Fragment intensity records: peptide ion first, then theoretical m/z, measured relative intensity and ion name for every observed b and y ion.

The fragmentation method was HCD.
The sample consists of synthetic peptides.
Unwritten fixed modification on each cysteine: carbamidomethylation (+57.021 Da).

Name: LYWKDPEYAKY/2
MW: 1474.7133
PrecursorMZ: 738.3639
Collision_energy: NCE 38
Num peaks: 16
182.0812 13 y1
277.1547 43 b2
310.1761 100 y2
381.2133 29 y3
385.6896 2 y6++
463.2340 12 b3
544.2766 26 y4
591.3289 2 b4
673.3192 6 y5
706.3559 38 b5
770.3719 80 y6
885.3989 15 y7
932.4512 11 b7
1013.4938 20 y8
1095.5145 4 b8
1199.5731 10 y9

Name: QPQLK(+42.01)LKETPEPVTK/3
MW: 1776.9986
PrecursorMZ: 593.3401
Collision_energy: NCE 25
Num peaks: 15
147.1128 8 y1
226.1186 1 b2
248.1605 9 y2
335.6921 42 y6++
386.2160 11 y7++
444.2816 24 y4
514.7848 25 y9++
571.3268 52 y10++
656.3796 80 y11++
670.3770 100 y6
712.9216 71 y12++
771.4247 23 y7
776.9509 32 y13++
825.4772 7 y14++
900.4673 28 y8

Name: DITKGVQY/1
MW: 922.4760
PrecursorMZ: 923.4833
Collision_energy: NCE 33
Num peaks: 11
182.0812 3 y1
229.1183 49 b2
310.1397 18 y2
330.1660 47 b3
458.2609 22 b4
515.2824 100 b5
594.3246 80 y5
614.3508 89 b6
695.3723 44 y6
742.4094 27 b7
808.4564 4 y7

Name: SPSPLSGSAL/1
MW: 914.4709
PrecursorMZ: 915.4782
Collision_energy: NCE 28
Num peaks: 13
185.0921 8 b2
272.1241 6 b3
369.1768 7 b4
434.2245 8 y5
482.2609 32 b5
547.3086 2 y6
569.2930 17 b6
626.3144 17 b7
644.3614 100 y7
713.3464 22 b8
731.3934 18 y8
784.3835 28 b9
828.4462 6 y9

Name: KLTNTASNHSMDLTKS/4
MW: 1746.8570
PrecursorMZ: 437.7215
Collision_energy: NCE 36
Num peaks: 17
106.0499 56 y1
234.1448 100 y2
242.1863 37 b2
279.6659 6 b5++
335.1925 44 y3
343.2340 44 b3
434.2032 6 b12+++
448.2766 25 y4
457.2769 37 b4
459.7211 25 y8++
516.7426 25 y9++
558.3246 50 b5
560.2586 56 y10++
563.3035 25 y5
595.7772 19 y11++
694.3440 12 y6
781.3760 12 y7